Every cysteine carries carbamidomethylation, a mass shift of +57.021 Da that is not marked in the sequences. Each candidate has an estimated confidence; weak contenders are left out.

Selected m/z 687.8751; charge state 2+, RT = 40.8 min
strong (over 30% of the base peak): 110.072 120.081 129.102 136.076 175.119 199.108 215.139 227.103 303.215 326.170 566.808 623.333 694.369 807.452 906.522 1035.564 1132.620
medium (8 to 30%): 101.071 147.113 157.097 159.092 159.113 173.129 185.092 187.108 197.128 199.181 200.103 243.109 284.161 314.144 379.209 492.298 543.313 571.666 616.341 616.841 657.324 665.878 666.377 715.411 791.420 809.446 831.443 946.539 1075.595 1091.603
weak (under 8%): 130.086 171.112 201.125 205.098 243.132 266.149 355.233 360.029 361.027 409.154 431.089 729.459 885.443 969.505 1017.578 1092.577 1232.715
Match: ELPEVIAMLGFR
Assignment confidence: 0.99
Elemental formula: C63H103N15O17S
Calculated mass: 1373.7377 Da
Mass error: -1.5 ppm
Explained intensity: 58%
Bonds covered: 9 of 11
From protein: Catenin delta-1 (CTNND1, O60716)
Position in protein: 367-378
Assignments: [(227.103, "internal PE"), (694.369, "y6"), (807.452, "y7"), (906.522, "y8"), (326.170, "internal PEV"), (120.081, "imm F"), (215.139, "a2"), (1132.620, "y10"), (199.108, "internal PE-CO"), (623.333, "y5"), (175.119, "y1"), (1035.564, "y9"), (566.808, "y10²⁺"), (379.209, "y3"), (492.298, "y4"), (171.112, "internal LG"), (205.098, "internal GF"), (243.132, "b2")]

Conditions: The sample originates from Homo sapiens. Conditions of this sample: run type: fraction series; strain: Hep3B; material: cells; health: hepatocellular carcinoma; method: Q Exactive, data-dependent LC-MS/MS; fraction: fraction 17. The method of fragmentation was HCD.